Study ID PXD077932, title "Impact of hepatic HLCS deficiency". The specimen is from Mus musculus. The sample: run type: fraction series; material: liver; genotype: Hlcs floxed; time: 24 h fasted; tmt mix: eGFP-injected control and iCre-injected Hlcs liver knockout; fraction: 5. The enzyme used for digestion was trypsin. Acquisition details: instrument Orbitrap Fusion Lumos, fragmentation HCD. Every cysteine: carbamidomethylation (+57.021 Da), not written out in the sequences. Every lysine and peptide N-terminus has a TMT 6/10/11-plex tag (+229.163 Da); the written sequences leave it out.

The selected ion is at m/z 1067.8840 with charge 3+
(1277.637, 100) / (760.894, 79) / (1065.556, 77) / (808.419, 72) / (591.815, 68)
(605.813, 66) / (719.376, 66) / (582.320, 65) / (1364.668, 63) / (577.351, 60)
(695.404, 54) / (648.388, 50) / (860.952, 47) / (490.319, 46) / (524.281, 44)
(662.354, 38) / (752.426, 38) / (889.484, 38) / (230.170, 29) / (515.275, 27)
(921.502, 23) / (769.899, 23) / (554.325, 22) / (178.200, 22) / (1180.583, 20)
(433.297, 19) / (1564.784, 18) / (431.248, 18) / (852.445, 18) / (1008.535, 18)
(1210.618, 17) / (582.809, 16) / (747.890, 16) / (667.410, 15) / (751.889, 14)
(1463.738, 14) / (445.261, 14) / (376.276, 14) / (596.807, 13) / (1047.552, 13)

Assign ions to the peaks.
[(376.28, "y1+ +K"), (433.30, "y2+ +G"), (490.32, "y3+ +G"), (577.35, "y4+ +S"), (648.39, "y5+ +A"), (808.42, "y6+ +C"), (921.50, "y7+ +L"), (1008.54, "y8+ +S"), (1065.56, "y9+ +G"), (1180.58, "y10+ +D"), (1277.64, "y11+ +P"), (1364.67, "y12+ +S"), (1463.74, "y13+ +V"), (1564.78, "y14+ +T"), (445.26, "b2+ +TN"), (582.32, "b3+ +H"), (695.40, "b4+ +I"), (752.43, "b5+ +G"), (889.48, "b6+ +H"), (1047.55, "b8+ +TG"), (524.28, "b8++"), (1210.62, "b9+ +Y"), (605.81, "b9++"), (662.35, "b10++ +L"), (719.38, "b11++ +N"), (769.90, "b12++ +T"), (515.28, "b8-H2O++"), (596.81, "b9-H2O++"), (760.89, "b12-H2O++"), (860.95, "b14-H2O++"), (554.33, "a3+"), (667.41, "a4+"), (230.17, "intact tag")]

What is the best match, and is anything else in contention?
TNHIGHTGYLNTVTVSPDGSLCASGGK (prob. 99%)

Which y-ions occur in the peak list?
y1, y2, y3, y4, y5, y6, y7, y8, y9, y10, y11, y12, y13 and y14.